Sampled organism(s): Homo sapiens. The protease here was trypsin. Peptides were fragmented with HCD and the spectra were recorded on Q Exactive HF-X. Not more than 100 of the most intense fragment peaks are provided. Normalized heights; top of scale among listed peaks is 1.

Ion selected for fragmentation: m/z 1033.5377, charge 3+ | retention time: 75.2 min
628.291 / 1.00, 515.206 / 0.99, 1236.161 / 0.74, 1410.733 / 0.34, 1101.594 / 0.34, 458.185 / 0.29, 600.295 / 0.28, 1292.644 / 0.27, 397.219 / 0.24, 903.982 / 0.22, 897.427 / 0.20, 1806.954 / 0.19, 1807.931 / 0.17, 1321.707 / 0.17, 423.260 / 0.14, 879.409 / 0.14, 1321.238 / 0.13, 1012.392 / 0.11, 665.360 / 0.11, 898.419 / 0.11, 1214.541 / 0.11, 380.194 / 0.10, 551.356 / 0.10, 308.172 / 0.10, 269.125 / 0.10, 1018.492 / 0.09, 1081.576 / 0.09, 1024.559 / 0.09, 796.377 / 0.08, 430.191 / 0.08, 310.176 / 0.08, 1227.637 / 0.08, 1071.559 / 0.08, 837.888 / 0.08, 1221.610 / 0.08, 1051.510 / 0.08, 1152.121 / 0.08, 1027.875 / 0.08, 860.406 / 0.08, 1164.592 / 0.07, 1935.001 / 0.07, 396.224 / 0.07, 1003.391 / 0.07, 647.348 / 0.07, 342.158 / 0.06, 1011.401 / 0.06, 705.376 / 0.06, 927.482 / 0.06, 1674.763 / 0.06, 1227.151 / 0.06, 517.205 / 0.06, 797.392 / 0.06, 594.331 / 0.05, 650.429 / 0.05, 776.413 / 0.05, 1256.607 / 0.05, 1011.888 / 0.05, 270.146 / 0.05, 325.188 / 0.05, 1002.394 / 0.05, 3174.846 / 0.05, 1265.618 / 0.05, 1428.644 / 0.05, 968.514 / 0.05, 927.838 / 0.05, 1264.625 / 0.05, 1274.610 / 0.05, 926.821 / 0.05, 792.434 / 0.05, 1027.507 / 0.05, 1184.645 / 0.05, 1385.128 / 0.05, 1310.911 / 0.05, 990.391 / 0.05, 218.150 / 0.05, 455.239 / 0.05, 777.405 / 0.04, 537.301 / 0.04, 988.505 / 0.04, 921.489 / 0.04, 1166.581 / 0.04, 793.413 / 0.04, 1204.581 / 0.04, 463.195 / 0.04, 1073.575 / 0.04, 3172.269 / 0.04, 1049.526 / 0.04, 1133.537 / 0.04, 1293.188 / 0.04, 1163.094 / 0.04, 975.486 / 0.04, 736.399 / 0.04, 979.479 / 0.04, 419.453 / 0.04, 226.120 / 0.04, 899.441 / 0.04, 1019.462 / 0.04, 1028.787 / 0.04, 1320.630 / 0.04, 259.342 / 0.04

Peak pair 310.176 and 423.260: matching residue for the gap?
The gap comes to 113.084. The residue that fits is leucine or isoleucine (L/I), residue mass 113.084.

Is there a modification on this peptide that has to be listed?
Yes - acetylation on the N-terminus.

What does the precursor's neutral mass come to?
The value is 3097.591 Da, the product of (m/z − 1.00728) and 3.

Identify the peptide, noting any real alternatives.
[+42.0106]-MFHGIPATPGIGAPGNKPELYEEVKLYK - 99%

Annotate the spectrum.
226.12 is internal-GAP; 269.13 is internal-PGN; 270.15 is internal-PAT; 308.17 is internal-HGI; 310.18 is y2; 325.19 is internal-PGIG; 342.16 is internal-FHG; 396.22 is internal-PGIGA; 397.22 is internal-PGNK; 423.26 is y3; 430.19 is a3; 455.24 is internal-FHGI; 458.19 is b3; 515.21 is b4; 537.30 is internal-PATPGI; 551.36 is y4; 600.30 is a5; 628.29 is b5; 650.43 is y5; 796.38 is b7; 879.41 is b8-H2O; 897.43 is b8; 903.98 is y15++; 1024.56 is y18++; 1027.88 is precursor-NH3+++; 1051.51 is b10; 1071.56 is y8; 1101.59 is y20++; 1152.12 is y21++; 1164.59 is b11; 1184.65 is y9; 1221.61 is b12; 1227.15 is y23-H2O++; 1227.64 is y23-NH3++; 1236.16 is y23++; 1265.62 is b24-H2O++; 1274.61 is b24++; 1292.64 is b13; 1321.24 is y25++; 1410.73 is y11; 1806.95 is y15; 1935.00 is y17

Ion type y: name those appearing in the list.
y2, y3, y4, y5, y8, y9, y11, y15, y17, y18, y20, y21, y23 and y25.